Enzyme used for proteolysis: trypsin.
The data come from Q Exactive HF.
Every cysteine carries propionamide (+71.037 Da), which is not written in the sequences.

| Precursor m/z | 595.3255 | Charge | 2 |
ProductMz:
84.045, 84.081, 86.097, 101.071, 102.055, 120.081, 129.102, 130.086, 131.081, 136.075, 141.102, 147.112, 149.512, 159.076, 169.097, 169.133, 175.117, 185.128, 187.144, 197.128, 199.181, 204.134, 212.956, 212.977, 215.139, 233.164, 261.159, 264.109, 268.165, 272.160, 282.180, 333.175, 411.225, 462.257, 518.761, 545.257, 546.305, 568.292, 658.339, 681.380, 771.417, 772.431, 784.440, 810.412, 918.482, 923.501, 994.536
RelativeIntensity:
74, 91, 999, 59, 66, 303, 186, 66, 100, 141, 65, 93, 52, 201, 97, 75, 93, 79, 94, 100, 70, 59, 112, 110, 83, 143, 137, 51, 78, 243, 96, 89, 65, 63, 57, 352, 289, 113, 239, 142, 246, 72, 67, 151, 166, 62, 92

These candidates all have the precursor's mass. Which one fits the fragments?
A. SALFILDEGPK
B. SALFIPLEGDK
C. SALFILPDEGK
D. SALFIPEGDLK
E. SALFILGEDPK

Chosen: C (SALFILPDEGK). Matched ions (b and y): 7 for A, 6 for B, 9 for C, 6 for D and 7 for E.

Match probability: 0.99
Annotated peaks:
| m/z | ion |
|---|---|
| 147.11 | y1 |
| 204.13 | y2 |
| 333.18 | y3 |
| 545.26 | y5 |
| 658.34 | y6 |
| 771.42 | y7 |
| 918.48 | y8 |
| 159.08 | b2 |
| 272.16 | b3 |
| 129.10 | y1-H2O |
| 130.09 | y1-NH3 |
| 131.08 | a2 |
| 185.13 | int. AL |
| 233.16 | int. LF-CO |
| 261.16 | int. LF |
| 84.05 | imm E-H2O |
| 84.08 | imm K-NH3 |
| 86.10 | imm L/I |
| 102.06 | imm E |
| 120.08 | imm F |